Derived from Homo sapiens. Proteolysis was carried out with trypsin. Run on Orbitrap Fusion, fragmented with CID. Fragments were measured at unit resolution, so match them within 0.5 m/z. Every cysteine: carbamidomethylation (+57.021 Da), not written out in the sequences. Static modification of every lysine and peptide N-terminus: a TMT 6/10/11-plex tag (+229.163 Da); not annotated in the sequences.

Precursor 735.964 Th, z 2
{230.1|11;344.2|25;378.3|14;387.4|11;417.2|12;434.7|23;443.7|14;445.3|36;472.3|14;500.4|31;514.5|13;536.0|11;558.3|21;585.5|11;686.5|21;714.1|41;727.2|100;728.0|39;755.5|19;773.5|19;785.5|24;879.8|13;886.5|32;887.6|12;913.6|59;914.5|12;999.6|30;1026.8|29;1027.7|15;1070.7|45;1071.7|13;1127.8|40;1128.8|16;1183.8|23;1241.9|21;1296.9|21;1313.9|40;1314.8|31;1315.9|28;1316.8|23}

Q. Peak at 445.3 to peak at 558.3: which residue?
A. With a residue mass of 113.1, leucine or isoleucine (L/I) matches the gap of 113.0.

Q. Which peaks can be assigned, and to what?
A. 344.2 b1; 417.2 a2; 445.3 b2; 472.3 y4; 558.3 b3; 585.5 y5; 686.5 b4; 727.2 precursor-H2O++; 755.5 b5-H2O; 773.5 b5; 785.5 y7; 886.5 b6; 887.6 b6 iso1; 913.6 y8; 914.5 y8 iso1; 999.6 b7; 1026.8 y9; 1027.7 y9 iso1; 1070.7 b8; 1071.7 b8 iso1; 1127.8 y10; 1128.8 y10 iso1; 1183.8 b9; 1296.9 b10

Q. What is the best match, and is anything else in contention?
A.
1. NTIQSIIAIIR (99%)

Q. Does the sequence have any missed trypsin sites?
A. There are none.

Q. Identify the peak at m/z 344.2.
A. The ion at m/z 344.2 is b1, corresponding to the first residue (N), charge 1+.